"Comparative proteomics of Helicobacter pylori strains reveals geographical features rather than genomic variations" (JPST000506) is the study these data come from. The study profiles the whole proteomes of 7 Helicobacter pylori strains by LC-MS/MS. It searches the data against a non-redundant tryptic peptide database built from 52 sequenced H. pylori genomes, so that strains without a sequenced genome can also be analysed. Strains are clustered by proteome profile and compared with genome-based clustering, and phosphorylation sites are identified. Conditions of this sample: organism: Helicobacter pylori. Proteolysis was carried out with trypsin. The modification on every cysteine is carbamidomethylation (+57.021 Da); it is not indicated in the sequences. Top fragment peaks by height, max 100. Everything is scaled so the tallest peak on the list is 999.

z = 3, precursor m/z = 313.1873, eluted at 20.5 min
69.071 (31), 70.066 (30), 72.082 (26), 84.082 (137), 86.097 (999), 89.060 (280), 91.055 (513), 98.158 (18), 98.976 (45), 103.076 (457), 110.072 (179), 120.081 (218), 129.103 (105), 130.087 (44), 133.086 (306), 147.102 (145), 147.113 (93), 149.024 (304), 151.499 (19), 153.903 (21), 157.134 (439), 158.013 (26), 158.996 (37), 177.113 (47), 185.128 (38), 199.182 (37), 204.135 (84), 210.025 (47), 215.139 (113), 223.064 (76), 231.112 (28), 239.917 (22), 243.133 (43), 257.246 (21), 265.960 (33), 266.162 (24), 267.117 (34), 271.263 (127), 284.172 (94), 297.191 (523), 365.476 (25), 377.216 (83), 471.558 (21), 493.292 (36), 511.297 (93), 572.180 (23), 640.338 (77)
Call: AILENLHK [99%]
Modified residues: none
Molecular formula: C42H72N12O12
Monoisotopic mass: 936.5393 Da
Intensity explained: 39%
Bond coverage: 5 of 7
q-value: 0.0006
Measured neutral mass: 936.540 Da
Order taken from the database: A1-I2, N5-L6
Annotation: 147.113 (y1); 284.172 (y2); 511.297 (y4); 640.338 (y5); 377.216 (y6++); 185.128 (b2); 129.103 (y1-H2O); 130.087 (y1-NH3); 266.162 (y2-H2O); 493.292 (y4-H2O); 157.134 (a2); 84.082 (Imm-K-NH3); 86.097 (Imm-L/I); 110.072 (Imm-H)